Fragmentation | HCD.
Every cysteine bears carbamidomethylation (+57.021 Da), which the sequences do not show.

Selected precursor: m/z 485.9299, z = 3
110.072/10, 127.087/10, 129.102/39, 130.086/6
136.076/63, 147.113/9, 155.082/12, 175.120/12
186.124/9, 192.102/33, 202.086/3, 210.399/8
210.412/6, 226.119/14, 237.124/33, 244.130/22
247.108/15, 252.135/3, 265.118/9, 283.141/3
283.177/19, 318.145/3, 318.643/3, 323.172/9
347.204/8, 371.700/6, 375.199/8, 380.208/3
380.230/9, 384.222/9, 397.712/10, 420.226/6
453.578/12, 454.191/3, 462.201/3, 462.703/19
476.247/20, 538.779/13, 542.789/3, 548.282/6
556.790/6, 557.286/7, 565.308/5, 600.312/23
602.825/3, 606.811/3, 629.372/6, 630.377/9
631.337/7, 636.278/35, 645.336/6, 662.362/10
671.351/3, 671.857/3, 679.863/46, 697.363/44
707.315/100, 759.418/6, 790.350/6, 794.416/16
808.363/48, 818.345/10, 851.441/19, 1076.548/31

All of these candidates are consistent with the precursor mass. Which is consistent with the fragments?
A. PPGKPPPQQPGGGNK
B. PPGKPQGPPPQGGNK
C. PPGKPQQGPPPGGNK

B, i.e. PPGKPQGPPPQGGNK. Matched b and y ions per candidate: 9 for A, 17 for B and 10 for C.

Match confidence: near certain
Interpreted peaks:
| m/z | ion |
|---|---|
| 679.863 | y(14)++ |
| 697.363 | y(7) |
| 129.102 | y(1)-H2O |
| 1076.548 | y(11) |
| 600.312 | y(6) |
| 244.130 | y(2)-NH3 |
| 283.177 | internal PGK |
| 851.441 | y(9) |
| 794.416 | y(8) |
| 538.779 | y(11)++ |
| 453.578 | y(14)+++ |
| 662.362 | b(7) |
| 397.712 | y(8)++ |
| 380.230 | b(4) |
| 323.172 | b(7)-NH3++ |
| 147.113 | y(1) |
| 375.199 | y(4) |
| 631.337 | y(13)++ |
| 371.700 | b(8)-NH3++ |
| 759.418 | b(8) |
| 420.226 | b(9)-NH3++ |
| 130.086 | y(1)-NH3 |
| 645.336 | b(7)-NH3 |
| 565.308 | internal PGKPQG |
| 671.857 | y(14)-NH3++ 13C |
| 602.825 | y(12)++ |
| 283.141 | internal PQG |
| 671.351 | y(14)-NH3++ |
| 380.208 | b(8)++ |
| 252.135 | b(3) |
Looks chimeric with: YTACETAR [z=2] - y(1) 175.120, b(2) 265.118, y(3) 347.204, y(4) 476.247, y(5) 636.278, y(6) 707.315, y(7) 808.363